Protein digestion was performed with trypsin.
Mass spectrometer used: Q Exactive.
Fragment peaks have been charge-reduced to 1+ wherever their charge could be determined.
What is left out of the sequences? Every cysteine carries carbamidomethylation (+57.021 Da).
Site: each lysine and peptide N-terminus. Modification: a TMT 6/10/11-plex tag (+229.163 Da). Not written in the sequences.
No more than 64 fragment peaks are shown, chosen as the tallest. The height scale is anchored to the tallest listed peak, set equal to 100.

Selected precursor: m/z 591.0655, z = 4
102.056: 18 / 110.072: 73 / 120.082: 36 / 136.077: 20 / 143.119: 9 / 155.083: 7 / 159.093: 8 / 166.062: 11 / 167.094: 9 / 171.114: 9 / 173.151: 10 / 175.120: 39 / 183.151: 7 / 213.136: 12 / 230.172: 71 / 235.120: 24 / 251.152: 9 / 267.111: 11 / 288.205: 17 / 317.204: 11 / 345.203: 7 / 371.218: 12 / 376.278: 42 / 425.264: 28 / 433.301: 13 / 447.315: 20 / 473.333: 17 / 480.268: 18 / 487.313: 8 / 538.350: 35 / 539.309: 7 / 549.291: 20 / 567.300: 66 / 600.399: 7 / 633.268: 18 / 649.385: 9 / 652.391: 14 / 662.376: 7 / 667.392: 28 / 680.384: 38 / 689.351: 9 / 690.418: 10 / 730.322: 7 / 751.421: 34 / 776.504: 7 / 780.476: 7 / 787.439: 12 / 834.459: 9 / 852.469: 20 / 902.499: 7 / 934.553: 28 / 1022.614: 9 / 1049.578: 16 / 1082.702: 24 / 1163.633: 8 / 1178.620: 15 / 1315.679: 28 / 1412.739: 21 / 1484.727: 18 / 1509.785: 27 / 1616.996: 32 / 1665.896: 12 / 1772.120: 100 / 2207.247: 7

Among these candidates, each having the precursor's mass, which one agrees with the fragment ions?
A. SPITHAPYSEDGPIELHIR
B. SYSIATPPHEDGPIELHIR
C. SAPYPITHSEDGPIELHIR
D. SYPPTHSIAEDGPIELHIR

B, SYSIATPPHEDGPIELHIR. Ion types: b and y; matched: 12 for A, 20 for B, 12 for C and 13 for D.

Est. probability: 0.99
Annotated peaks:
imm. E: 102.056
imm. H: 110.072
imm. Y: 136.077
internal-GP: 155.083
y(1): 175.120
y(3) 2+: 213.136
intact tag: 230.172
internal-PH: 235.120
internal-LH: 251.152
internal-HE: 267.111
y(2): 288.205
b(1): 317.204
y(3): 425.264
b(2): 480.268
y(4): 538.350
a(3): 539.309
b(3)-H2O: 549.291
b(3): 567.300
internal-PPHEDG: 633.268
y(5)-H2O: 649.385
a(4): 652.391
b(4)-H2O: 662.376
y(5): 667.392
b(4): 680.384
b(5): 751.421
y(6): 780.476
b(6)-H2O: 834.459
b(6): 852.469
y(8): 934.553
y(9): 1049.578
y(10): 1178.620
y(11): 1315.679
y(12): 1412.739
b(12): 1484.727
y(13): 1509.785